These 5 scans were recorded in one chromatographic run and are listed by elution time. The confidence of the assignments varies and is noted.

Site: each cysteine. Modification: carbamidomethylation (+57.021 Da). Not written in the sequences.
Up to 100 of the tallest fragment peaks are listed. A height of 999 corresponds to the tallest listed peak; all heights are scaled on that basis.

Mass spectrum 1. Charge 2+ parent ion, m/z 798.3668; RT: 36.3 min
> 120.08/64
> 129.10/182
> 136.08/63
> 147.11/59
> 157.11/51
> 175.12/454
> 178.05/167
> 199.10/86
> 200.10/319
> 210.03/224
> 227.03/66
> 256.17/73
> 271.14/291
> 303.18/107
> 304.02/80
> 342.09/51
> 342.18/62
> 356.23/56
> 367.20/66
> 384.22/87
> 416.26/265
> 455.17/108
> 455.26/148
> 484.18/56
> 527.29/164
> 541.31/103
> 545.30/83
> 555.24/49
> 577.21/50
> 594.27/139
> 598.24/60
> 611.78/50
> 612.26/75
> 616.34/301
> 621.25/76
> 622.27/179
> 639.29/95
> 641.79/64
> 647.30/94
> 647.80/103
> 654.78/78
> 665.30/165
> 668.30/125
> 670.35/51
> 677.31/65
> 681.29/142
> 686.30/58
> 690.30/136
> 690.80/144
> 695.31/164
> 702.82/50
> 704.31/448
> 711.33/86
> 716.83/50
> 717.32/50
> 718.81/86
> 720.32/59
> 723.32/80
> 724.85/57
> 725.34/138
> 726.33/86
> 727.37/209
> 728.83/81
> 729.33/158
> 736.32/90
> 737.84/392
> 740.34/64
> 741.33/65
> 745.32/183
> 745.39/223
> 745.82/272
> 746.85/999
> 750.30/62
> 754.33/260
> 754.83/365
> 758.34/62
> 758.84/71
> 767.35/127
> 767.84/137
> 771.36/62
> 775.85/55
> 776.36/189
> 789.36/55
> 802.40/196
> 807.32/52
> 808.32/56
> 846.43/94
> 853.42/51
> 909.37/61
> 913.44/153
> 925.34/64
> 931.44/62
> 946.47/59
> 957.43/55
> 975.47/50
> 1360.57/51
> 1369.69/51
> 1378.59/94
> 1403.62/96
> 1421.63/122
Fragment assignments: no assignments
Candidate sequences: none found

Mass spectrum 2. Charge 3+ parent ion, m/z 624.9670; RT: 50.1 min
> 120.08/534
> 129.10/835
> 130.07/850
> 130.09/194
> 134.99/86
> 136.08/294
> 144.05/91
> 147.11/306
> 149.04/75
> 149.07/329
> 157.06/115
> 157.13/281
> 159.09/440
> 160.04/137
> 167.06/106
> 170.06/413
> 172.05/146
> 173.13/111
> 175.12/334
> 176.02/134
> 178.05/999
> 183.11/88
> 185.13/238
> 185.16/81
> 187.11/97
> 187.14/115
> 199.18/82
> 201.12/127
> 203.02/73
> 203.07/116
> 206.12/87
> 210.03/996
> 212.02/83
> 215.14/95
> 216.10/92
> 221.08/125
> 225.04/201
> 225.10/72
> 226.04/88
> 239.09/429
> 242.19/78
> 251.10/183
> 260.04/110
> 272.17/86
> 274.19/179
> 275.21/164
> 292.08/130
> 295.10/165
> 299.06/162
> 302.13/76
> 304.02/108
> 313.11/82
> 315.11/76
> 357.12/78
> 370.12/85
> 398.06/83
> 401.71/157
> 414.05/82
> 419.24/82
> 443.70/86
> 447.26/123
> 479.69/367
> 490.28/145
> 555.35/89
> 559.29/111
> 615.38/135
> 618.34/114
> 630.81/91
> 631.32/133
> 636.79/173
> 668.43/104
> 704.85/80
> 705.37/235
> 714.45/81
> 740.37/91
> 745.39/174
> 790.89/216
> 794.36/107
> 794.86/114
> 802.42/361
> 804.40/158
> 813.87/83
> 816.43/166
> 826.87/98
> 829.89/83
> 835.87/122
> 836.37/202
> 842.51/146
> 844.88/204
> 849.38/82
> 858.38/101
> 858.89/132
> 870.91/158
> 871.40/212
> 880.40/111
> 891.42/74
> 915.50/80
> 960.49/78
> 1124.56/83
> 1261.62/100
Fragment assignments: 175.12 = y(1); 559.29 = y(4); 745.39 = y(6); 816.43 = y(7); 915.50 = y(8); 636.79 = y(11)²⁺; 794.36 = y(14)²⁺; 844.88 = y(15)²⁺; 880.40 = y(16)²⁺; 185.13 = b(2); 835.87 = y(15)-H2O²⁺; 836.37 = y(15)-NH3²⁺; 871.40 = y(16)-H2O²⁺; 157.13 = a(2); 120.08 = Imm-F; 794.86 = y(14)²⁺ 13C
Candidate sequences:
#1 IATSLDGFDVASVQQQR, carrying a potassium ion in place of a proton (+37.956 Da) at an undetermined site: good, 90%

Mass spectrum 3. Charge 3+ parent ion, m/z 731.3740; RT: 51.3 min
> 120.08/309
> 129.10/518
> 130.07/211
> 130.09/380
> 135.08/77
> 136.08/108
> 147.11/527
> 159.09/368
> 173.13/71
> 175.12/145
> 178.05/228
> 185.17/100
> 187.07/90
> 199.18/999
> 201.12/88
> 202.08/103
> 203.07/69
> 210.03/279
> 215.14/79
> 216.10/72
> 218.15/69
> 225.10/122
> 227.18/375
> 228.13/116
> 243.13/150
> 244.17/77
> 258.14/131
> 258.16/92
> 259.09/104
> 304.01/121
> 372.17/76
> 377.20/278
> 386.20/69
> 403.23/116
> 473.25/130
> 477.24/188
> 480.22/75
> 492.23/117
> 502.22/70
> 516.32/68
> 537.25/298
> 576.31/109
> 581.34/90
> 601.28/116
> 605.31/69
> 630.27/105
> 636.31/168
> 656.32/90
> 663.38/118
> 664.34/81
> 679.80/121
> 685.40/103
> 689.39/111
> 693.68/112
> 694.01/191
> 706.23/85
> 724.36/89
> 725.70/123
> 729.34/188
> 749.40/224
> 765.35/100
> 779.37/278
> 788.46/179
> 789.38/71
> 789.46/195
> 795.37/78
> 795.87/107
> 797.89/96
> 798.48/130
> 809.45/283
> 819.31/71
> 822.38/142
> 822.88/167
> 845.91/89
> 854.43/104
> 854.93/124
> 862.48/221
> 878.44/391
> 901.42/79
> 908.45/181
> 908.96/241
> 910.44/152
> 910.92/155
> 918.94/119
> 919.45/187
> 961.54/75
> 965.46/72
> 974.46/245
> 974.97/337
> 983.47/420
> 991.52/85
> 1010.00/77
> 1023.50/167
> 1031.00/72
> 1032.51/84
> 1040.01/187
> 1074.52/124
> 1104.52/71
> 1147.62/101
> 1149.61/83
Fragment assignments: 147.11 = y(1); 377.20 = y(3); 492.23 = y(4); 605.31 = y(5); 797.89 = y(13)²⁺; 854.43 = y(14)²⁺; 918.94 = y(15)²⁺; 983.47 = y(16)²⁺; 1040.01 = y(17)²⁺; 693.68 = y(17)³⁺; 227.18 = b(2); 908.45 = b(15)²⁺; 1023.50 = b(17)²⁺; 129.10 = y(1)-H2O; 130.09 = y(1)-NH3; 258.14 = y(2)-H2O; 724.36 = y(12)-H2O²⁺; 845.91 = y(14)-NH3²⁺; 910.44 = y(15)-NH3²⁺; 974.46 = y(16)-H2O²⁺; 974.97 = y(16)-NH3²⁺; 1031.00 = y(17)-H2O²⁺; 729.34 = b(12)-NH3²⁺; 199.18 = a(2); 725.70 = prec-NH3³⁺; 694.01 = y(17)³⁺ 13C; 854.93 = y(14)²⁺ 13C; 908.96 = b(15)²⁺ 13C; 919.45 = y(15)²⁺ 13C
Candidate sequences:
#1 LLEEIEEKNPQLIIDTEK with a calcium ion in place of two protons (+37.947 Da); the site is not settled: good, 90%

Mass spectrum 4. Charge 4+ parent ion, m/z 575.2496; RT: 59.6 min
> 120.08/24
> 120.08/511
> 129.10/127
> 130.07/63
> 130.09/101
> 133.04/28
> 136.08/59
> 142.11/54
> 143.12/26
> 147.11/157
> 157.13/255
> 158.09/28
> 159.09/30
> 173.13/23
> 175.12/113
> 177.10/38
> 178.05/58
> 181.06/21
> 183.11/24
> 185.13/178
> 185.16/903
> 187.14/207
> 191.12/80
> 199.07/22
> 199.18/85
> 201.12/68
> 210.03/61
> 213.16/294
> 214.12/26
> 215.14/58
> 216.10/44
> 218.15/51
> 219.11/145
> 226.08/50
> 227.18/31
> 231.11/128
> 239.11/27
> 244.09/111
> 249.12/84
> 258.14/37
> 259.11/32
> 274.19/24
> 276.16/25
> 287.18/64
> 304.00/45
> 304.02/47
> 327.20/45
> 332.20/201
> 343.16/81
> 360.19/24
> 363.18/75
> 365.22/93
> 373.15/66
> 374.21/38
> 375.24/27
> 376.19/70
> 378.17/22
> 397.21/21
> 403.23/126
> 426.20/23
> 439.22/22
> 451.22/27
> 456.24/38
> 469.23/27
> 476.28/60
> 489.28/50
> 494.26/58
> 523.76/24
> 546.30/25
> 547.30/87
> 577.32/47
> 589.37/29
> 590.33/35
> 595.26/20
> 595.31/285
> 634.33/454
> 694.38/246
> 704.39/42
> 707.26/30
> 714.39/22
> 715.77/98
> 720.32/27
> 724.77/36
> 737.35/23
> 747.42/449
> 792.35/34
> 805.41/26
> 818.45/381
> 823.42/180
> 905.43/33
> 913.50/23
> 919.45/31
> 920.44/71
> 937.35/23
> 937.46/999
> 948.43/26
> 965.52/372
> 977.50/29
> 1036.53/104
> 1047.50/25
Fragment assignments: 147.11 = y(1); 276.16 = y(2); 363.18 = y(3); 577.32 = y(5); 737.35 = y(6); 724.77 = b(12)²⁺; 129.10 = y(1)-H2O; 130.09 = y(1)-NH3; 258.14 = y(2)-H2O; 720.32 = y(6)-NH3; 948.43 = y(8)-NH3; 259.11 = b(2)-H2O; 373.15 = b(3)-H2O; 715.77 = b(12)-H2O²⁺; 249.12 = a(2); 120.08 = Imm-F; 133.04 = Imm-C(cam)
Candidate sequences:
#1 EFNAETFTFHADICTLSEK + a calcium ion in place of two protons (+37.947 Da) (site open): tentative, 40%

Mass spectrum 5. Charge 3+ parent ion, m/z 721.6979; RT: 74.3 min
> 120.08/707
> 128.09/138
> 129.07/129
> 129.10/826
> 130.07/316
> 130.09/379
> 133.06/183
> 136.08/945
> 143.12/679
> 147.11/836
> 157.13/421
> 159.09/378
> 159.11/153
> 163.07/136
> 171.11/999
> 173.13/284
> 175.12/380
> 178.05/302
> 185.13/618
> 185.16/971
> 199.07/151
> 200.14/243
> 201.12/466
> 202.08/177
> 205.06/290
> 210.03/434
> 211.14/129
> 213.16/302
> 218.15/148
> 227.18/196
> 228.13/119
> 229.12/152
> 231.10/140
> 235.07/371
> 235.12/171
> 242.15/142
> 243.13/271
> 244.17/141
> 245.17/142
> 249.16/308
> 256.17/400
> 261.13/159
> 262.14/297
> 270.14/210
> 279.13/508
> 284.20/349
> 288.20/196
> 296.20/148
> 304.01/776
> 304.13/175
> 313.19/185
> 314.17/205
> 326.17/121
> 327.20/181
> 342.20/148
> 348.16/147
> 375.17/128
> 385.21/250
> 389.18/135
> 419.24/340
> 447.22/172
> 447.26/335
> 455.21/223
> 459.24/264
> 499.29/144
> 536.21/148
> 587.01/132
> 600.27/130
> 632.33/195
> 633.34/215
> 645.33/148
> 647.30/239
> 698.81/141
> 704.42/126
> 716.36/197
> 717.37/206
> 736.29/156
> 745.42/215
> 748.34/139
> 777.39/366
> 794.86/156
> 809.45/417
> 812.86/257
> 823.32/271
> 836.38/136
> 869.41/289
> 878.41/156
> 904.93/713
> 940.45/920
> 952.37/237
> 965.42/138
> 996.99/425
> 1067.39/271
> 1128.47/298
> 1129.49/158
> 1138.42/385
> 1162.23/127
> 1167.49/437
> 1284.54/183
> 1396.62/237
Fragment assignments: 147.11 = y(1); 262.14 = y(2); 447.22 = y(4); 647.30 = y(6); 1396.62 = y(12); 698.81 = y(12)²⁺; 748.34 = y(13)²⁺; 812.86 = y(14)²⁺; 869.41 = y(15)²⁺; 904.93 = y(16)²⁺; 940.45 = y(17)²⁺; 996.99 = y(18)²⁺; 171.11 = b(2); 284.20 = b(3); 129.10 = y(1)-H2O; 130.09 = y(1)-NH3; 143.12 = a(2); 256.17 = internal AIA; 314.17 = internal ALE; 327.20 = internal AIAA; 342.20 = internal LEV; 385.21 = internal AALE
Candidate sequences:
#1 VAIAALEVLEEENLAENADK with a sodium ion in place of a proton (+21.982 Da) (unlocalised): good, 90%

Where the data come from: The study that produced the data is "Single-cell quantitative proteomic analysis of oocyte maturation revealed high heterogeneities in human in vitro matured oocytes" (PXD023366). The analysed material came from Homo sapiens. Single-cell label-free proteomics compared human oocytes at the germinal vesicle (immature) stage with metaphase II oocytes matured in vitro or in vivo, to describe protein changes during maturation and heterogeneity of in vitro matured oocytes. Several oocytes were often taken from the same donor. Sample conditions: material: oocyte (single cell); time: metaphase II; treatment: in vivo maturation. Digestion protease: trypsin. The measurements used Q Exactive HF as the mass spectrometer and HCD for fragmentation.